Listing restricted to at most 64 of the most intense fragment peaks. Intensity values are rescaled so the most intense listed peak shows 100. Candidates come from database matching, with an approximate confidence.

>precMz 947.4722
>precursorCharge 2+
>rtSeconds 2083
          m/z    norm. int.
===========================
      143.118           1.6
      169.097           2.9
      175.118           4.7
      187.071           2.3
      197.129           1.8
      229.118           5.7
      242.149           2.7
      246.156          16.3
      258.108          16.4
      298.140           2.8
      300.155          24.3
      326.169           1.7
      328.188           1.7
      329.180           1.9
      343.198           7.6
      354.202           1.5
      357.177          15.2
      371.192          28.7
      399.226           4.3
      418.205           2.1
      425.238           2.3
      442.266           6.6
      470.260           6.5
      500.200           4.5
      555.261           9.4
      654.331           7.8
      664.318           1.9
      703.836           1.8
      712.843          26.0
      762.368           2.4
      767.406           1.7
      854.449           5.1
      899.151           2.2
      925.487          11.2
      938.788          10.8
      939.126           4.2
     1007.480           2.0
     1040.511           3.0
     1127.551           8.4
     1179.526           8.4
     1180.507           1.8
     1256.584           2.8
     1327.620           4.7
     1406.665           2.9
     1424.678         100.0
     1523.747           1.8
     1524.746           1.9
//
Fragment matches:
169.10	internal-PA
175.12	y(1)
187.07	internal-DA
197.13	internal-VP
229.12	b(2)
242.15	internal-AAV
246.16	y(2)
258.11	internal-DAA
298.14	internal-PAE
300.16	b(3)
343.20	a(4)
357.18	internal-DAAV
371.19	b(4)
418.21	y(4)
442.27	a(5)
470.26	b(5)
500.20	internal-PAESD
555.26	y(5)
654.33	y(6)
664.32	y(13) 2+
703.84	y(14)-H2O 2+
712.84	y(14) 2+
762.37	y(15) 2+
854.45	y(8)
925.49	y(9)
1040.51	y(10)
1127.55	y(11)
1256.58	y(12)
1327.62	y(13)
1406.67	y(14)-H2O
1424.68	y(14)
1523.75	y(15)
1524.75	y(15) iso1
Best match: LDAAVPAESDASIVHGDAR
Probability correct: 0.99
Lower-ranked matches: -
Modifications: none
Precursor mass error: +3.7 ppm
Intensity explained: 88%
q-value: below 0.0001
Protein's organism: Frankia alni
Stretches of unproven order: L1-D2, S12-I13, G16-D17

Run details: Taxon: Frankia alni ACN14a. Experimental condition: strain: ACN14a. Proteolysis: trypsin. MS instrument: Q Exactive.